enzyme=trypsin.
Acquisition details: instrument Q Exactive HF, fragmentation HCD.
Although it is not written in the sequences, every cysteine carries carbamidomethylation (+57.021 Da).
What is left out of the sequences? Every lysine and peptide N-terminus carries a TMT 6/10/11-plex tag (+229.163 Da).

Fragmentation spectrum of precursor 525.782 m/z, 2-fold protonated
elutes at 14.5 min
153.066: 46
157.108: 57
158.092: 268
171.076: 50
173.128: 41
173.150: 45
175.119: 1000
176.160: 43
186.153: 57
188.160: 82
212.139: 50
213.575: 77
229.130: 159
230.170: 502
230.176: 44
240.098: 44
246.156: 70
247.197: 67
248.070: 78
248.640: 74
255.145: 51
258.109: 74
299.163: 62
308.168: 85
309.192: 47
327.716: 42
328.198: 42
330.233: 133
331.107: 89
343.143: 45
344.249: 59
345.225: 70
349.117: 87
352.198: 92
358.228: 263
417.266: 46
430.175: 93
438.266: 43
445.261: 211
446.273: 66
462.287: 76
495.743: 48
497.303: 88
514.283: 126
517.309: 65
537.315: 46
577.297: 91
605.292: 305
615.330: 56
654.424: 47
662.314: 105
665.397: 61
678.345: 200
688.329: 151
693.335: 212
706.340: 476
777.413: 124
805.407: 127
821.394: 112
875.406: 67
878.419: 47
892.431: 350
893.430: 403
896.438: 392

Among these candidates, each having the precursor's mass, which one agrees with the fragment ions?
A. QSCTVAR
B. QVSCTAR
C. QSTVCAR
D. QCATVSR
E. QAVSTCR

QSCTVAR, labeled A. Matched b and y ions per candidate: 10 for A, 5 for B, 6 for C, 3 for D and 3 for E.

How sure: near certain, 99%
Interpreted peaks: y1-H2O at 157.108, y1-NH3 at 158.092, y1 at 175.119, y2-NH3 at 229.130, cleaved tag at 230.170, y2 at 246.156, internal-SC at 248.070, y3-NH3 at 328.198, a1 at 330.233, internal-SCT-H2O at 331.107, y3 at 345.225, internal-SCT at 349.117, b1 at 358.228, a2 at 417.266, b2 at 445.261, y4 at 446.273, a3 at 577.297, b3 at 605.292, a4 at 678.345, b4-H2O at 688.329, y6 at 693.335, b4 at 706.340, a5 at 777.413, b5 at 805.407